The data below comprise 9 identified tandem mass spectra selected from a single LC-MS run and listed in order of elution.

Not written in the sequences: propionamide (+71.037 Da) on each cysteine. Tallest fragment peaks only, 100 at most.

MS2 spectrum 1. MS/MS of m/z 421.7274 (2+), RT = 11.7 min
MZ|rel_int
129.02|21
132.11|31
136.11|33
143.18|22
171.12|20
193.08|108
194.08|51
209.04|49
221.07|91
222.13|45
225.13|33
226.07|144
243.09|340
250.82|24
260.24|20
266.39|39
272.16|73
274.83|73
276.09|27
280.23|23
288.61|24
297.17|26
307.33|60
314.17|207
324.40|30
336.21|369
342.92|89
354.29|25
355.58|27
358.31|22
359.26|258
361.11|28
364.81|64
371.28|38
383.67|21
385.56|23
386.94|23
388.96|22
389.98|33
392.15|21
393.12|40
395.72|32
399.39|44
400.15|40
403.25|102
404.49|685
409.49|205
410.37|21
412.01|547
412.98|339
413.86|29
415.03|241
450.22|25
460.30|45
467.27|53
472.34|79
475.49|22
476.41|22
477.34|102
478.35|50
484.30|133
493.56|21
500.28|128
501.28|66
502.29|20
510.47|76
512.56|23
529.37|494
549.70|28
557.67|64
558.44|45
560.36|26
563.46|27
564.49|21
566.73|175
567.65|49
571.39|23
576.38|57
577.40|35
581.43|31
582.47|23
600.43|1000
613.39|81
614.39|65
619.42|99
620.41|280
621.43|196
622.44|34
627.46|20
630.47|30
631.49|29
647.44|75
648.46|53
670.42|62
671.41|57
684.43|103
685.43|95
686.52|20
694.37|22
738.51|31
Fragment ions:
m/z 272.16: y2
m/z 359.26: y3
m/z 472.34: y4
m/z 529.37: y5
m/z 600.43: y6
m/z 243.09: b2
m/z 314.17: b3
m/z 371.28: b4
m/z 484.30: b5
m/z 571.39: b6
m/z 225.13: b2-18
m/z 226.07: b2-17
m/z 297.17: b3-17
m/z 467.27: b5-17
Assignment: NQAGLSPR
Match probability: 99%

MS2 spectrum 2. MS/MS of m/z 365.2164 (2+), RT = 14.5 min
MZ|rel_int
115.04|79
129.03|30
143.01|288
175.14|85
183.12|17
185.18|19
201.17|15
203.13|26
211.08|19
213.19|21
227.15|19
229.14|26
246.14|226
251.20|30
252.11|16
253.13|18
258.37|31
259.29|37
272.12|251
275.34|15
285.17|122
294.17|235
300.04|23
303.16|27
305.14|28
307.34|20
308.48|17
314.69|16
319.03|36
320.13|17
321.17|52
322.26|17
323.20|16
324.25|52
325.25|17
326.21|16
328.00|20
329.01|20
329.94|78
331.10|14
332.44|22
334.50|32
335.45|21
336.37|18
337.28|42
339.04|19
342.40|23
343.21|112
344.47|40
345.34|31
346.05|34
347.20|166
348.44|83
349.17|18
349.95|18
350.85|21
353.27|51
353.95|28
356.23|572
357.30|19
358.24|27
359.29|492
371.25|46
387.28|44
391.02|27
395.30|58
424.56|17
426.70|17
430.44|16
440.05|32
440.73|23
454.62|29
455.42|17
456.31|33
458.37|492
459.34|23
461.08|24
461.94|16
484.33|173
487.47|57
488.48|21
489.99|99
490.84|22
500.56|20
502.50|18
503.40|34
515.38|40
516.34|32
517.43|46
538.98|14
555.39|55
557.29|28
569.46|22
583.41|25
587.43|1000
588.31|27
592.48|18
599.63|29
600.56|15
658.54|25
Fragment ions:
m/z 175.14: y1
m/z 246.14: y2
m/z 359.29: y3
m/z 458.37: y4
m/z 587.43: y5
m/z 294.17: y5^2+
m/z 143.01: b2
m/z 272.12: b3
m/z 371.25: b4
m/z 484.33: b5
m/z 555.39: b6
m/z 229.14: y2-17
m/z 353.27: b4-18
m/z 343.21: a4
m/z 356.23: precursor-18^2+
m/z 459.34: y4 M+1
m/z 588.31: y5 M+1
Assignment: AAEVLAR
Match probability: 99%

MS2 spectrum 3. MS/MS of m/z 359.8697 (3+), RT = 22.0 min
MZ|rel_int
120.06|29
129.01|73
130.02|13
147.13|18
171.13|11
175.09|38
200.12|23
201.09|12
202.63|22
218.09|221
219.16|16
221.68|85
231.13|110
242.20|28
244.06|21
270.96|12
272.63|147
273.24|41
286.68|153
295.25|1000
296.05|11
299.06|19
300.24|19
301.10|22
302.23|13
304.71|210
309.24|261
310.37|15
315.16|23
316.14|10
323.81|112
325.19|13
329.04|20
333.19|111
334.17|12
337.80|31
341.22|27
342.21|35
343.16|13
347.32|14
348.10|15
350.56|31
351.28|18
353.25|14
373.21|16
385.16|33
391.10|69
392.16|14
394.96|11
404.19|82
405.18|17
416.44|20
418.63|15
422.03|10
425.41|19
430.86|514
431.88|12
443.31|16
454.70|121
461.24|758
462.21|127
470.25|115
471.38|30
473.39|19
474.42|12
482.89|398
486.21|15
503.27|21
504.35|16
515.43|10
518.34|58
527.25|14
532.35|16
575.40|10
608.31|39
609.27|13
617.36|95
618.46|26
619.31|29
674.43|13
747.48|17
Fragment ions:
m/z 218.09: y2
m/z 333.19: y3
m/z 404.19: y4
m/z 202.63: y4^2+
m/z 461.24: y5
m/z 231.13: y5^2+
m/z 608.31: y6
m/z 304.71: y6^2+
m/z 482.89: y9^2+
m/z 242.20: b2
m/z 470.25: b4
m/z 617.36: b5
m/z 309.24: b5^2+
m/z 337.80: b6^2+
m/z 430.86: b8^2+
m/z 200.12: y2-18
m/z 315.16: y3-18
m/z 120.06: imm F
m/z 405.18: y4 M+1
m/z 462.21: y5 M+1
m/z 471.38: b4 M+1
m/z 609.27: y6 M+1
m/z 618.46: b5 M+1
Assignment: IKEVFGADAK
Match probability: 99%

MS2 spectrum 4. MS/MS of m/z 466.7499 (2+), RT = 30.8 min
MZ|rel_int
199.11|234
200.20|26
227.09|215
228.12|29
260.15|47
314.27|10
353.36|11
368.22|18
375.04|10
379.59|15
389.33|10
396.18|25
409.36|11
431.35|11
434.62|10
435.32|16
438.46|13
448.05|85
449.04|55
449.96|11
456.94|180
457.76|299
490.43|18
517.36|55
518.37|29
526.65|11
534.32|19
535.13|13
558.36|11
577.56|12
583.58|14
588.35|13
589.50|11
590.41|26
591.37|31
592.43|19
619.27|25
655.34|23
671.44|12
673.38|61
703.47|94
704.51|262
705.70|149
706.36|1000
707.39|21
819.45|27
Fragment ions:
m/z 260.15: y2
m/z 619.27: y5
m/z 706.36: y6
m/z 819.45: y7
m/z 227.09: b2
m/z 673.38: b6
m/z 655.34: b6-18
m/z 199.11: a2
m/z 457.76: precursor-18^2+
m/z 707.39: y6 M+1
Assignment: LISEDDLK
Match probability: 99%

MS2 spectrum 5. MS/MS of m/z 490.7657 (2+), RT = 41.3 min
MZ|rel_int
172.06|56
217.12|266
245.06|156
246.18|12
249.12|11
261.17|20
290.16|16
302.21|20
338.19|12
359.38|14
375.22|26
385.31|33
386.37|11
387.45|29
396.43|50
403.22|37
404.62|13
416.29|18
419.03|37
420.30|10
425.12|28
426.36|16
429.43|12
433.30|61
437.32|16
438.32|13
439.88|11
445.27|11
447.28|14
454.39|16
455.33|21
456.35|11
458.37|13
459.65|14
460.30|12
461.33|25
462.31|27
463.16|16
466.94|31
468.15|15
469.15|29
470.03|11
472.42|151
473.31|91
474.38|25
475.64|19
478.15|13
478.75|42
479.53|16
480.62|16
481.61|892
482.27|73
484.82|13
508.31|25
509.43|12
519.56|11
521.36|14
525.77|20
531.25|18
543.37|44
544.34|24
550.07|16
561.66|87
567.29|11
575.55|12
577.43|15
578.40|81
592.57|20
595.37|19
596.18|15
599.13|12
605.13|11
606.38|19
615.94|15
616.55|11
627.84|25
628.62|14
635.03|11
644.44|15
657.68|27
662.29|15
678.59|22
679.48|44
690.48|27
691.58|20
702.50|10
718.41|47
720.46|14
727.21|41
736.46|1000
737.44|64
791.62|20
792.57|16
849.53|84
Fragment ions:
m/z 578.40: y6
m/z 679.48: y7
m/z 736.46: y8
m/z 849.53: y9
m/z 245.06: b2
m/z 403.22: b4
m/z 718.41: y8-18
m/z 385.31: b4-18
m/z 217.12: a2
m/z 375.22: a4
m/z 481.61: precursor-18^2+
m/z 386.37: b4-18 M+1
m/z 737.44: y8 M+1
Assignment: MIGTGFIGGK
Match probability: 95%

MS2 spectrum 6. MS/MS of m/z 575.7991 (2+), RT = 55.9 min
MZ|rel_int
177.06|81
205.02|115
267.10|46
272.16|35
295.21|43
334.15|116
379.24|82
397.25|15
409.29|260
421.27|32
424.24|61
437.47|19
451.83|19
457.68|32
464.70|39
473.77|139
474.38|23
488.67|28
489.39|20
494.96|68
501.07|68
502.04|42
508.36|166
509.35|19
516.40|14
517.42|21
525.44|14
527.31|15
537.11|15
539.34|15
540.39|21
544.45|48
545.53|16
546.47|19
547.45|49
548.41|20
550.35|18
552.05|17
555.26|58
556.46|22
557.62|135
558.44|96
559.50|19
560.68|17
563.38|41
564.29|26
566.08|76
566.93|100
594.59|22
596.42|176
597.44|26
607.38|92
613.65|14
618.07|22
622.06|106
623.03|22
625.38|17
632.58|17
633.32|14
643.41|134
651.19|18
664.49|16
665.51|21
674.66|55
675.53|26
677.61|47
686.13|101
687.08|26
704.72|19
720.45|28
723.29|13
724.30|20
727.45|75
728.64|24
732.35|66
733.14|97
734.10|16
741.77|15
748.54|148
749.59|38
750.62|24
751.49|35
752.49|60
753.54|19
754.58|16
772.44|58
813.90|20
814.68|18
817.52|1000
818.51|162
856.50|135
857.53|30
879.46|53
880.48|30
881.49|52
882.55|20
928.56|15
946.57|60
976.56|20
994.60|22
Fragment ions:
m/z 379.24: y3
m/z 508.36: y4
m/z 607.38: y5
m/z 720.45: y6
m/z 817.52: y7
m/z 409.29: y7^2+
m/z 946.57: y8
m/z 473.77: y8^2+
m/z 205.02: b2
m/z 334.15: b3
m/z 544.45: b5
m/z 643.41: b6
m/z 772.44: b7
m/z 976.56: b9
m/z 177.06: a2
m/z 566.93: precursor-18^2+
m/z 509.35: y4 M+1
m/z 545.53: b5 M+1
m/z 818.51: y7 M+1
Assignment: GFEPLVEGFR
Match probability: 99%

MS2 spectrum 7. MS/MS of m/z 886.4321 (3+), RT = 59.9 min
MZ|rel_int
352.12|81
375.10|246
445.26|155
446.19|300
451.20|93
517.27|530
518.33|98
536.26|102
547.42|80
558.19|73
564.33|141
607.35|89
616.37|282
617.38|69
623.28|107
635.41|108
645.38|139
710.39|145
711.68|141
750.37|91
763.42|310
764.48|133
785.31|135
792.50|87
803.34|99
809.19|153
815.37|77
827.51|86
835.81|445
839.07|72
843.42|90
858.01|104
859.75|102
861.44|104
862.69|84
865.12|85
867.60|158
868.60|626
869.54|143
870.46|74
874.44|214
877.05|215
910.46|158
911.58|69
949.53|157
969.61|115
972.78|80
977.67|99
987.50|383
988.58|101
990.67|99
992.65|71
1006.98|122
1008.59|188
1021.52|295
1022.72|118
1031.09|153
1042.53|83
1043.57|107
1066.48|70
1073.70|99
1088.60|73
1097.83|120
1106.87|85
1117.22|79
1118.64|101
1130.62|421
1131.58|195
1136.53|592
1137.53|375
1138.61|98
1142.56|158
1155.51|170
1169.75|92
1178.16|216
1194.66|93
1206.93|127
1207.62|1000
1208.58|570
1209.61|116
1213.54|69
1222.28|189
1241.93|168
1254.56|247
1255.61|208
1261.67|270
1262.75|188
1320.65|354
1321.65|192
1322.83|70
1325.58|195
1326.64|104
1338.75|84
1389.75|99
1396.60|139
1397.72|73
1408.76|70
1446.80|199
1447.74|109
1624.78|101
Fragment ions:
m/z 445.26: y5
m/z 558.19: y6
m/z 645.38: y7
m/z 792.50: y8
m/z 977.67: y10
m/z 711.68: y14^2+
m/z 785.31: y15^2+
m/z 835.81: y16^2+
m/z 949.53: y18^2+
m/z 1031.09: y19^2+
m/z 1066.48: y20^2+
m/z 1117.22: y21^2+
m/z 1222.28: y23^2+
m/z 987.50: b9
m/z 1088.60: b10
m/z 1006.98: b18^2+
m/z 1142.56: b21^2+
m/z 1178.16: b22^2+
m/z 1206.93: b23^2+
m/z 969.61: b9-18
m/z 988.58: b9 M+1
Assignment: LTPLTAYQVTFNDESGQM(+15.99)SIAAGAR
Match probability: 99%

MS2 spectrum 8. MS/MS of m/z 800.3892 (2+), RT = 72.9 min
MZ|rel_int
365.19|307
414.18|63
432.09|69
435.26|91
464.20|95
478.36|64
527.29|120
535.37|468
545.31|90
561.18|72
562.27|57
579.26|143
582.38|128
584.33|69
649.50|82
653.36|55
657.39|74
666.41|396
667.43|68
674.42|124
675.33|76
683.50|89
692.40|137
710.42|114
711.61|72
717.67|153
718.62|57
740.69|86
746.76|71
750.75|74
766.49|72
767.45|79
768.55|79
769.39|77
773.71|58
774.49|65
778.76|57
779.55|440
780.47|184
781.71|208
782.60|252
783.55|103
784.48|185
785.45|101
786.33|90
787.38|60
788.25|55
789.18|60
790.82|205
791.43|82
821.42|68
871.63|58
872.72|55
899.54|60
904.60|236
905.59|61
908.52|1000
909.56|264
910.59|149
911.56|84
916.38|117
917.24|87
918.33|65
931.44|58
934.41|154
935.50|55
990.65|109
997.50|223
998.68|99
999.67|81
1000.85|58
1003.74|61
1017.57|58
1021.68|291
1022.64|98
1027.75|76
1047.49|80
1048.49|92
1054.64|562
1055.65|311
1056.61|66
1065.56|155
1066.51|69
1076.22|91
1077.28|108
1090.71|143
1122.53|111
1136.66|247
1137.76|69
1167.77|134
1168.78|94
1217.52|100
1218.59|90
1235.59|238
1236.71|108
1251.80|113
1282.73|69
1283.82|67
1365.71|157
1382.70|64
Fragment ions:
m/z 365.19: y3
m/z 478.36: y4
m/z 535.37: y5
m/z 666.41: y6
m/z 779.55: y7
m/z 908.52: y8
m/z 1021.68: y9
m/z 1136.66: y10
m/z 1251.80: y11
m/z 1365.71: y12
m/z 683.50: y12^2+
m/z 464.20: b4
m/z 579.26: b5
m/z 692.40: b6
m/z 821.42: b7
m/z 934.41: b8
m/z 1065.56: b9
m/z 1122.53: b10
m/z 1235.59: b11
m/z 1382.70: b12
m/z 561.18: b5-18
m/z 916.38: b8-18
m/z 1047.49: b9-18
m/z 1048.49: b9-17
m/z 1217.52: b11-18
m/z 674.42: b6-18 or y12-18^2+
m/z 791.43: precursor-18^2+
m/z 667.43: y6 M+1
m/z 780.47: y7 M+1
m/z 909.56: y8 M+1
m/z 917.24: b8-18 M+1
m/z 935.50: b8 M+1
m/z 1022.64: y9 M+1
m/z 1066.51: b9 M+1
m/z 1137.76: y10 M+1
m/z 1236.71: b11 M+1
Assignment: FSNDDIELMGIFAK
Match probability: 99%

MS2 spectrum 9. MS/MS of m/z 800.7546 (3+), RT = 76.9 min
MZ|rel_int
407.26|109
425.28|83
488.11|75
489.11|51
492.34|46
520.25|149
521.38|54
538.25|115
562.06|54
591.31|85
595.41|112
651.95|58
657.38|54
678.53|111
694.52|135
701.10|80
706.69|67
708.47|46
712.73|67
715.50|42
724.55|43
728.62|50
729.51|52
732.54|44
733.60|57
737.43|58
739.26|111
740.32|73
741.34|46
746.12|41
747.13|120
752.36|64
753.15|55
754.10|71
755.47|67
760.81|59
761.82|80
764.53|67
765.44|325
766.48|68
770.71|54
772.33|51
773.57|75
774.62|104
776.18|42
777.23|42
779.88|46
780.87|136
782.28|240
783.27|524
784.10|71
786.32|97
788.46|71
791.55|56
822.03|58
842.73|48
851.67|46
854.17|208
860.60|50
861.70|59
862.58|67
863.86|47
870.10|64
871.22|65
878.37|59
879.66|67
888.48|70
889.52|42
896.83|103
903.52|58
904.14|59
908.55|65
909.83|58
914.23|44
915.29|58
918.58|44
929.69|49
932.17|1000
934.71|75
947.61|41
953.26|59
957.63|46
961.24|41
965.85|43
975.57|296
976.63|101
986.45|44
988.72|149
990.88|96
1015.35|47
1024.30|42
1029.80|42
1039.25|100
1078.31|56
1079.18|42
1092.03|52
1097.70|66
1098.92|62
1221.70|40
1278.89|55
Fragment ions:
m/z 591.31: y5
m/z 678.53: y6
m/z 765.44: y7
m/z 975.57: y9
m/z 747.13: y14^2+
m/z 854.17: y16^2+
m/z 903.52: y17^2+
m/z 932.17: y18^2+
m/z 988.72: y19^2+
m/z 1039.25: y20^2+
m/z 425.28: b4
m/z 538.25: b5
m/z 595.41: b6
m/z 694.52: b7
m/z 908.55: b9
m/z 1221.70: b12
m/z 761.82: b15^2+
m/z 407.26: b4-18
m/z 896.83: b18-18^2+
m/z 766.48: y7 M+1
m/z 976.63: y9 M+1
Assignment: (-17.03)-QLVTLGVDVIEAGFPISSPGDFR
Match probability: 99%

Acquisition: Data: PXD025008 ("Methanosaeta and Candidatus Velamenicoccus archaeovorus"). The sample: run type: fraction series; organism: Methanosaeta and Candidatus Velamenicoccus archaeovorus (enrichment culture); material: cells; medium: methanogenic medium with limonene as carbon source; extract: 10 000 S pellet (10kS cells); fraction: gel slice 02. The digest was prepared with trypsin. Tandem mass spectra were obtained on LTQ Orbitrap Velos by means of CID fragmentation. Fragments were measured at unit resolution, so match them within 0.5 m/z.